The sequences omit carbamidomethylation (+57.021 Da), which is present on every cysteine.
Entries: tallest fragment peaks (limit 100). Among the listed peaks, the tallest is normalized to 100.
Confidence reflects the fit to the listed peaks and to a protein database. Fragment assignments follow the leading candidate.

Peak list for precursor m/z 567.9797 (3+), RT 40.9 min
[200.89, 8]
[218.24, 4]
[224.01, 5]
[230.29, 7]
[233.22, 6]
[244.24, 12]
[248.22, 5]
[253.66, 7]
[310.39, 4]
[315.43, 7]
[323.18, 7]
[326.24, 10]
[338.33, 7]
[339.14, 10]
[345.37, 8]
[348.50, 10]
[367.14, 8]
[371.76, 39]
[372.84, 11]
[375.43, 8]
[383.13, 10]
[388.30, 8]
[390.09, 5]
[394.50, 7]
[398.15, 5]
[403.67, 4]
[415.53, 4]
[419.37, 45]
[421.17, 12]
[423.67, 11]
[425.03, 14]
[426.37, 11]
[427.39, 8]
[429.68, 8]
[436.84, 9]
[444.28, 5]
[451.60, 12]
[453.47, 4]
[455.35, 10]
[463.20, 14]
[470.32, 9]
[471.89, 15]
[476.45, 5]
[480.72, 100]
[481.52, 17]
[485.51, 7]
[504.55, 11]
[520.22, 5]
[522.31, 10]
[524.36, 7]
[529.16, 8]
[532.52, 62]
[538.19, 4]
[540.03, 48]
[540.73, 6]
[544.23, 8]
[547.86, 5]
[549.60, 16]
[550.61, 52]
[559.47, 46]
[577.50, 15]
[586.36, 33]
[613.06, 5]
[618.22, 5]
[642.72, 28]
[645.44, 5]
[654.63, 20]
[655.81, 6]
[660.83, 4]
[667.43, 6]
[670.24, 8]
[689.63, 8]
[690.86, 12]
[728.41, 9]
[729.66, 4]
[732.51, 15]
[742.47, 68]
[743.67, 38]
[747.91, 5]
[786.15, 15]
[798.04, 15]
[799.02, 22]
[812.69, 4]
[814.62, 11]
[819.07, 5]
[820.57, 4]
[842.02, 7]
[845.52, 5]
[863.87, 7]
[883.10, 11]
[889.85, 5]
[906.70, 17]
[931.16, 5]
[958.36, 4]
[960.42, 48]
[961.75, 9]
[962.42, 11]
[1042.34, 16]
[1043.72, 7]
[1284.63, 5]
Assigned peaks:
y3: 419.37
y4: 532.52
y5: 645.44
y6: 742.47
y6 2+: 371.76
y7 2+: 429.68
y9 2+: 559.47
b4: 470.32
b6: 732.51
b7: 845.52
b7 2+: 423.67
b8: 960.42
b8 2+: 480.72
b11 2+: 642.72
b12 2+: 690.86
y9-H2O 2+: 550.61
b4-NH3: 453.47
b8-H2O 2+: 471.89
y6 M+1: 743.67
Peptide matches:
- KIEVDM(ox)IDPIIPFR [secure, 99%]
Modifications: oxidation on M6
Explained intensity: 45%
From protein: Elongation factor G (fusA_1, A0A136WF04)
Organism: Anaerotignum neopropionicum
Observed mass: 1700.917 Da
Peptide ends: one end was not made by the enzyme

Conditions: Species listed for the study: Acetobacterium wieringae and Anaerotignum neopropionicum DSM 3847. Conditions of this sample: strain: Acetobacterium wieringae strain JM + Anaerotignum neopropionicum DSM 3847; material: cell pellet; treatment: carbon monoxide with 20 mM acetate; medium: basal medium with 1 mM formate, 0.1 g/L yeast extract, 20 mM acetate, CO/N2/CO2 (50:30:20) headspace; time: day 15; extract: SDS lysate, in-gel trypsin digest; fraction: gel slice 1. Peptides were generated by digestion with trypsin. Instrument: LTQ Orbitrap (fragmentation by CID). Low-resolution MS/MS; allow 0.5 m/z on fragment masses.